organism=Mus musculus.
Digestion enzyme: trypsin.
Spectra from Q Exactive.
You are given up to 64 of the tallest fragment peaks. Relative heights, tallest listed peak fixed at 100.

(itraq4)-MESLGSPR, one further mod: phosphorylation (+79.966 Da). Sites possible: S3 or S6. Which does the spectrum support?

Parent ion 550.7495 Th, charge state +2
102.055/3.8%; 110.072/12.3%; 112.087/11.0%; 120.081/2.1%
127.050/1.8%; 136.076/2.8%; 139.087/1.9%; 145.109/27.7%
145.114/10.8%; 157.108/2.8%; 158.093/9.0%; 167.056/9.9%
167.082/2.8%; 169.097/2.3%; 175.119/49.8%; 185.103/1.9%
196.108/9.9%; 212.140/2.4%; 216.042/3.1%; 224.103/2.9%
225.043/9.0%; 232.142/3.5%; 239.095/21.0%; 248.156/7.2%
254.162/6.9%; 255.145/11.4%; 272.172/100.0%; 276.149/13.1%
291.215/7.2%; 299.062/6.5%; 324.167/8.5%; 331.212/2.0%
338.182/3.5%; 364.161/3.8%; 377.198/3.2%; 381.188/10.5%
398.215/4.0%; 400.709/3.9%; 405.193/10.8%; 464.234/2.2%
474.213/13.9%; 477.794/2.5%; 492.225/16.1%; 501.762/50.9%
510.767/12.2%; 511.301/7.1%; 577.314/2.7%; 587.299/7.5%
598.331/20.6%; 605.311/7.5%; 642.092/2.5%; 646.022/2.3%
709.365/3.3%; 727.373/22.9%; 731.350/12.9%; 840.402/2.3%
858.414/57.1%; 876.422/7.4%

It sits on S6: (itraq4)-MESLGS(ph)PR. Evidence: b3 at 492.225 and b4 at 605.311. Fits S6. Does not fit S3.

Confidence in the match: high
Peak annotations: 272.172 y2 | 501.762 p-H3PO4++ | 175.119 y1 | 145.109 intact tag | 727.373 y7-H3PO4 | 598.331 y6-H3PO4 | 492.225 b3 | 474.213 b3-H2O | 276.149 b1 | 731.350 b6-H3PO4 | 255.145 y2-NH3 | 112.087 imm(R-NH3) | 405.193 b2 | 158.093 y1-NH3 | 605.311 b4 | 587.299 b4-H2O | 248.156 a1 | 511.301 y5-H3PO4 | 254.162 y2-H2O | 398.215 y4-H3PO4 | 102.055 imm(E) | 377.198 a2 | 157.108 y1-H2O | 577.314 a4 | 464.234 a3